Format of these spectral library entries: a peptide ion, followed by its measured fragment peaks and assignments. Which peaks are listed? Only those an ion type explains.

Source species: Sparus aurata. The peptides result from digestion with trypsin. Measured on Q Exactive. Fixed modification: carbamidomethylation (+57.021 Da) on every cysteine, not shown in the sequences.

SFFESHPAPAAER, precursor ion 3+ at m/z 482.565
102.055 24 imm(E)
110.071 312 imm(H)
120.080 442 imm(F)
141.101 36 internal PA-28
169.096 46 internal PA
175.118 112 y1
197.102 90 internal SH-28
207.111 999 a2
225.096 117 internal SH
235.106 99 b2
235.117 18 internal HP
249.121 47 internal FE-28
272.146 51 y5^2
277.116 36 internal FE
336.128 38 internal ESH-18
354.138 31 internal ESH
356.190 30 y7^2
408.221 33 internal PAPAA
415.714 31 y8-18^2
424.719 61 y8^2
446.232 19 y4
468.235 37 y9^2
501.206 67 internal FESH
523.751 30 y10-18^2
526.258 30 y5-17
532.756 29 y10^2
543.285 170 y5
606.289 159 y11^2
614.321 60 y6
711.373 821 y7
848.432 18 y8
935.461 30 y9
P(correct): 99%

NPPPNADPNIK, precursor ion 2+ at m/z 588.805
84.081 531 imm(K-17)
86.097 607 imm(L/I)
88.040 71 imm(D)
129.102 445 y1-18
130.086 149 y1-17
147.113 365 y1
184.108 461 a2
186.087 93 internal NA
195.076 125 b2-17
212.103 438 b2
260.196 150 y2
292.129 185 b3-17
309.155 142 b3
325.187 85 internal PNI
398.166 158 internal PNAD
434.729 203 y8^2
454.264 104 y4-17
471.292 999 y4
483.256 551 y9^2
495.219 602 internal PPNAD
531.782 102 y10^2
592.271 150 internal PPPNAD
706.314 102 b7
771.400 80 y7
868.449 272 y8
965.503 370 y9
P(correct): 99%

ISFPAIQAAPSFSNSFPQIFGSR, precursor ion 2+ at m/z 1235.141
175.118 88 y1
200.102 30 internal QA
201.122 41 b2
226.117 34 internal PQ
240.133 53 internal AAP
242.149 42 internal IQ
245.128 31 internal FP
271.139 34 internal QAA
282.180 129 internal PAI
313.186 37 internal AIQ
316.165 45 internal FPA
319.171 62 y3
330.180 39 b3-18
339.202 35 internal PQI
384.224 36 internal AIQA
403.198 34 internal SFPA
410.237 146 internal PAIQ
466.239 88 y4
481.276 92 internal PAIQA
498.269 123 b5-18
516.279 76 b5
552.313 107 internal PAIQAA
579.322 31 y5
611.353 66 b6-18
804.430 249 y7
951.499 55 y8
1038.535 36 y9
1152.575 58 y10
1239.606 80 y11
1386.672 41 y12
1473.697 41 y13
1552.744 58 y14-18
1570.758 999 y14
1641.792 260 y15
1712.835 220 y16
1823.869 63 y17-17
1840.893 188 y17
1953.968 43 y18
P(correct): 90%

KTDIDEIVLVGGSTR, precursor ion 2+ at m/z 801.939
158.091 115 y1-17
175.118 385 y1
201.121 160 internal DI-28
212.137 115 b2-18
217.079 166 internal TD
229.116 160 internal DI
230.148 151 b2
345.174 402 b3
430.262 202 a4
458.257 310 b4
473.184 104 internal DIDE
477.239 658 y5
573.283 241 b5
576.306 483 y6
655.345 178 b13-18^2
689.389 703 y7
702.321 137 b6
787.417 104 a7
788.458 960 y8
792.924 180 p-18^2
815.409 287 b7
901.540 465 y9
914.473 166 b8
1013.557 247 y10-17
1030.583 524 y10
1126.623 178 b10
1145.607 999 y11
1258.697 352 y12
1373.718 434 y13
1474.765 496 y14
P(correct): 99%